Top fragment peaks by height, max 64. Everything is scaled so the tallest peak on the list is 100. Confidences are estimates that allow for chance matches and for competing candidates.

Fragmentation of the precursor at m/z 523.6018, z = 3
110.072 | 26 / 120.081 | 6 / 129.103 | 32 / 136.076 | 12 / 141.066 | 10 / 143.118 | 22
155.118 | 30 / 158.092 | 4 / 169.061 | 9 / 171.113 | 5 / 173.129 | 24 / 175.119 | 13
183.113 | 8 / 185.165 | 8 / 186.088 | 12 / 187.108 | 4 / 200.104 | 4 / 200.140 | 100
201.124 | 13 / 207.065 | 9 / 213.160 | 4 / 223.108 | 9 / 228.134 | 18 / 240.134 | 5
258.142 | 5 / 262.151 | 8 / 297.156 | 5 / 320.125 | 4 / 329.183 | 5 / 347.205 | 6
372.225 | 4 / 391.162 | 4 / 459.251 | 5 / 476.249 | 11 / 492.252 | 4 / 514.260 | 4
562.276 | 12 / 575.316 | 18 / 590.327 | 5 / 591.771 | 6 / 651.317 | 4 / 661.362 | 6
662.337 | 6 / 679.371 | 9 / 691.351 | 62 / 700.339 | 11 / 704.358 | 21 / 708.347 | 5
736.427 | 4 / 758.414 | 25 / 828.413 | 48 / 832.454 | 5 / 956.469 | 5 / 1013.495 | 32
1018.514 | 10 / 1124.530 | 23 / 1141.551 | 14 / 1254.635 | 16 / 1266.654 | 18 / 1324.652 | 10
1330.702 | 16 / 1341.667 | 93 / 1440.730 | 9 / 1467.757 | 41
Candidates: {"(cam)-AVSLQGQHGPFQSR": "leaning, 65%", "anything else": "doubtful, 35%"}
Precursor neutral mass: 1567.784 Da
Peak identities: {"H immonium": 110.072, "F immonium": 120.081, "y1-NH3": 158.092, "internal-SL-CO": 173.129, "y1": 175.119, "internal-SL-H2O": 183.113, "internal-QG": 186.088, "internal-VS": 187.108, "a2": 200.140, "internal-SL": 201.124, "b2": 228.134, "y2": 262.151, "b3-H2O": 297.156, "internal-SLQ": 329.183, "y10-H2O++": 562.276, "y12-H2O++": 662.337, "y6": 691.351, "y7": 828.413, "y8": 956.469, "y9": 1013.495, "y10-NH3": 1124.530, "y10": 1141.551, "y11": 1254.635, "y12-NH3": 1324.652, "y12": 1341.667, "y13": 1440.730}

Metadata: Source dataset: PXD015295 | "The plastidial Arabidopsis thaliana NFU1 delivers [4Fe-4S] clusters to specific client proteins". The sample was obtained from Arabidopsis thaliana. Sample conditions: material: seedlings; time: 14 days; extract: anti-GFP co-immunoprecipitate. For digestion, trypsin was used. Measurements were performed with Q Exactive as the instrument. Fragments with a clear isotope pattern were recalculated as singly charged ions.